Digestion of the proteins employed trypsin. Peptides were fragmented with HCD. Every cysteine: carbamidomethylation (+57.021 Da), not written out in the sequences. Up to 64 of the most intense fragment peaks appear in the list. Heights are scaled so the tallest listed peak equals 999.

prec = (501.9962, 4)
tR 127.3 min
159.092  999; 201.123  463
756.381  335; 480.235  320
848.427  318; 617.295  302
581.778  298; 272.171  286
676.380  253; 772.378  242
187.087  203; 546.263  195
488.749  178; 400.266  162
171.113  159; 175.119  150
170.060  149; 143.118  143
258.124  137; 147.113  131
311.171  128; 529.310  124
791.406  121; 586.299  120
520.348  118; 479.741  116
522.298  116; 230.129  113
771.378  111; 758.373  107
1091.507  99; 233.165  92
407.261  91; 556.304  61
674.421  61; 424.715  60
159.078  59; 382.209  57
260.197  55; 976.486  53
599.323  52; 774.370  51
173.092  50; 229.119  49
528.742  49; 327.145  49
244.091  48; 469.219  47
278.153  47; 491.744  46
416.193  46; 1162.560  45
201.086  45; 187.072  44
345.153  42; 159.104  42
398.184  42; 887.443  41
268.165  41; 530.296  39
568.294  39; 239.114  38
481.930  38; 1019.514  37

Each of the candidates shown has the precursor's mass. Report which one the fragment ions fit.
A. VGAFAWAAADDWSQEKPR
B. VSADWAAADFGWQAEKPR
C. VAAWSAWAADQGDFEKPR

It's C: VAAWSAWAADQGDFEKPR. b and y ion matches: 4 for A, 5 for B and 18 for C.

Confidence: very high
Identified fragments:
| m/z | ion |
|---|---|
| 143.118 | a2+ |
| 159.078 | internal SA |
| 159.092 | W immonium |
| 171.113 | b2+ |
| 175.119 | y1+ |
| 187.072 | internal AD |
| 230.129 | internal AW-CO |
| 244.091 | internal DQ |
| 258.124 | internal AW |
| 272.171 | y2+ |
| 327.145 | internal AWS-H2O |
| 345.153 | internal AWS |
| 400.266 | y3+ |
| 416.193 | internal AAWS |
| 424.715 | y7++ |
| 479.741 | y8-H2O++ |
| 480.235 | y8-NH3++ |
| 488.749 | y8++ |
| 529.310 | y4+ |
| 546.263 | y9++ |
| 568.294 | b6-H2O+ |
| 581.778 | y10++ |
| 586.299 | b6+ |
| 617.295 | y11++ |
| 676.380 | y5+ |
| 772.378 | b7+ |
| 774.370 | y6-NH3+ |
| 791.406 | y6+ |
| 848.427 | y7+ |
| 976.486 | y8+ |
| 1091.507 | y9+ |
| 1162.560 | y10+ |